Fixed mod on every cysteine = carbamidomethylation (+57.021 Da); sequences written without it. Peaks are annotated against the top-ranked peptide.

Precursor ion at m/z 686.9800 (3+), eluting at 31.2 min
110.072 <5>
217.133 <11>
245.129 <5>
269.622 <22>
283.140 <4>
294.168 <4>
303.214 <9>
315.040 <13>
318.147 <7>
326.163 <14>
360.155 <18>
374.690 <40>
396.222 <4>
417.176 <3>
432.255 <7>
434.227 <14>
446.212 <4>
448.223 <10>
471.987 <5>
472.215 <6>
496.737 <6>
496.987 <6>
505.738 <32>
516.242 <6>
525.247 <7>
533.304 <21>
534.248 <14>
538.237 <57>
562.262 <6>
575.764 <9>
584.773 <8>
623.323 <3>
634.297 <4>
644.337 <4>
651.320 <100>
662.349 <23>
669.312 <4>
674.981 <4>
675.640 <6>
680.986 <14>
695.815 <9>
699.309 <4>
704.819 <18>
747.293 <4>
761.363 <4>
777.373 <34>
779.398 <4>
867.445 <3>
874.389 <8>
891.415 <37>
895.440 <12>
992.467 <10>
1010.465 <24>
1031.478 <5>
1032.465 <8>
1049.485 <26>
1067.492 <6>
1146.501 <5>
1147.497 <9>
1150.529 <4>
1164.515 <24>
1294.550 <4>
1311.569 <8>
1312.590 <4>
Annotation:
294.17,b(2)
538.24,b(4)
269.62,b(4)^2
651.32,b(5)
326.16,b(5)^2
374.69,b(6)^2
895.44,b(7)
448.22,b(7)^2
1010.47,b(8)
505.74,b(8)^2
1067.49,b(9)
534.25,b(9)^2
584.77,b(10)^2
699.31,b(12)^2
516.24,y(4)-17
634.30,b(5)-17
992.47,b(8)-18
496.74,b(8)-18^2
1049.49,b(9)-18
525.25,b(9)-18^2
1150.53,b(10)-18
575.76,b(10)-18^2
623.32,a(5)
867.45,a(7)
217.13,int(PF-28)
245.13,int(PF)
360.16,int(PFD)
417.18,int(PFDG)
110.07,immonium H
Sequence: HREDIPFDGTNDETERQ
Confidence: strong, 90%
Matched intensity: 58%
Backbone bonds with an ion: 9 of 16
Taxon: Homo sapiens
Stretches of unproven order: H1-R2, E3-D4, N11-D12, E13-Q17

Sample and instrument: The biological source of the sample is Homo sapiens. Spectra were acquired by HCD fragmentation.